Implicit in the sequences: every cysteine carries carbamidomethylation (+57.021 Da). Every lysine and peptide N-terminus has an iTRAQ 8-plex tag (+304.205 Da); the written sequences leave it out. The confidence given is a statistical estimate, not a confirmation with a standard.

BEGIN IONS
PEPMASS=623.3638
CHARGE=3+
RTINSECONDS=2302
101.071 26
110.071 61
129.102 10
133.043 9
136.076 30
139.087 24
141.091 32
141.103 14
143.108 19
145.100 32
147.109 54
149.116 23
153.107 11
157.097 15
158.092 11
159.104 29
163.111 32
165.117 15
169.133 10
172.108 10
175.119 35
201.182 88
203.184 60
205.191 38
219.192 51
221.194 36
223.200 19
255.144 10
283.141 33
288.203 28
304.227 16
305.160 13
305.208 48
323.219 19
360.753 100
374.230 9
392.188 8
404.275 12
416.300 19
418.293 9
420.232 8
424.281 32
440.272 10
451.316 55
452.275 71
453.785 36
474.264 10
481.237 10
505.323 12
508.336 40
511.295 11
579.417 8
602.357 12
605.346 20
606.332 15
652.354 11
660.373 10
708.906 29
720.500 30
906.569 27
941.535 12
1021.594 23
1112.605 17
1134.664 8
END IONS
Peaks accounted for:
101.071: Imm-Q
283.141: PGQ internal
360.753: y3²⁺
424.281: a1
451.316: y1
452.275: b1
453.785: y5²⁺
511.295: y6²⁺
660.373: y9²⁺
708.906: y10²⁺
720.500: y3
906.569: y5
1021.594: y6
1134.664: y7
Assignment: FPGQLN(+0.98)ADLRK
Conf.: very high, 99%
PTMs: deamidation on N6 | Precursor mass error: -4.4 ppm | Bond coverage: 7 of 10

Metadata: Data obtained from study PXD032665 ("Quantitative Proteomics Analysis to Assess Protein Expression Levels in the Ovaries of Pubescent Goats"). Species: Capra hircus. The sample: strain: Anhui white goat; material: ovary; itraq mix: prepubertal and pubertal ovaries. The protein sample was treated with trypsin for digestion. For these measurements the instrument was Q Exactive HF.